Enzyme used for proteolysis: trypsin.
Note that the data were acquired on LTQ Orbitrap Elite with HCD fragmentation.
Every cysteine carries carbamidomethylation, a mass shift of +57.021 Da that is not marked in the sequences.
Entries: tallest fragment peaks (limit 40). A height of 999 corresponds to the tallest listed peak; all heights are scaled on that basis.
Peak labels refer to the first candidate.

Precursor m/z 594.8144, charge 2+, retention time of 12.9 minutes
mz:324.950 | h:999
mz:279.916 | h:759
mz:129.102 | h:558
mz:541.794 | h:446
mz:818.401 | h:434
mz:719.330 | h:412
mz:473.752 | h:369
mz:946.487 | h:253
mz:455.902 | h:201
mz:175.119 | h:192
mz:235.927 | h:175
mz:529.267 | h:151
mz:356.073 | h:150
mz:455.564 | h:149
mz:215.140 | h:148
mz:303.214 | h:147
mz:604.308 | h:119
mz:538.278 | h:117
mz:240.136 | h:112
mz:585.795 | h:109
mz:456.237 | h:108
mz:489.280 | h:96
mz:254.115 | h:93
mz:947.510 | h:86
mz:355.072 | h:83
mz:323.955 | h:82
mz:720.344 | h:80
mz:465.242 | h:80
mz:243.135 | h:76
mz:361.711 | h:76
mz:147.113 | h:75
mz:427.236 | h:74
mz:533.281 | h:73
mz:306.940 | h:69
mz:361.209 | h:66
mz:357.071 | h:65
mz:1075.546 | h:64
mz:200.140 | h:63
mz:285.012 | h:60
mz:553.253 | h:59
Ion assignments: 175.12 [y1 +R], 489.28 [y4 +NTV], 604.31 [y5 +D], 719.33 [y6 +D], 818.40 [y7 +V], 946.49 [y8 +K], 473.75 [y8^2], 1075.55 [y9 +E], 538.28 [y9^2], 243.14 [b2 +IE], 465.24 [y8-17^2], 529.27 [y9-18^2], 215.14 [a2]
First choice: IEKVDDNTVR - 99%
Molecular formula: C49H85N15O19
Matched intensity: 33%
Stretches of unproven order: N7-V9